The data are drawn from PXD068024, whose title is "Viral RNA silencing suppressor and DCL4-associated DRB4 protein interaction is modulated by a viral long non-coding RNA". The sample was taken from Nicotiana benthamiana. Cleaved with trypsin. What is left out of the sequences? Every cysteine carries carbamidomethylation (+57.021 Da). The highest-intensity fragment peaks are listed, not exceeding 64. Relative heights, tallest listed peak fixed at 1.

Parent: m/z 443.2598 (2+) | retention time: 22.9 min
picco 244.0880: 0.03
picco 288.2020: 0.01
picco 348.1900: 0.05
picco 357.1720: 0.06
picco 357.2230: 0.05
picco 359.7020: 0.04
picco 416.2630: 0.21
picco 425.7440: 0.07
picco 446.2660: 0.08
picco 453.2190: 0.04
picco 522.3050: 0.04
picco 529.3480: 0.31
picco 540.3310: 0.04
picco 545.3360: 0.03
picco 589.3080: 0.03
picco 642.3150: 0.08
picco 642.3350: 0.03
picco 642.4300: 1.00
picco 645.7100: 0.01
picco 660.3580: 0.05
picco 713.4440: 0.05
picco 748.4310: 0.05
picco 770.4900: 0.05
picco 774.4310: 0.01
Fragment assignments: 244.0880: b2, 288.2020: y2, 357.1720: b3, 416.2630: y3, 529.3480: y4, 642.4300: y5, 770.4900: y6
Top candidate: DQLLQLR
Certainty: 99%
Modified residues: none
Precursor error: -3.3 ppm
Share of listed intensity explained: 69%
Cleavages seen: 5 of 6
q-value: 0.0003
Observed mass: 884.505 Da
Residues whose order the peaks leave open: L6-R7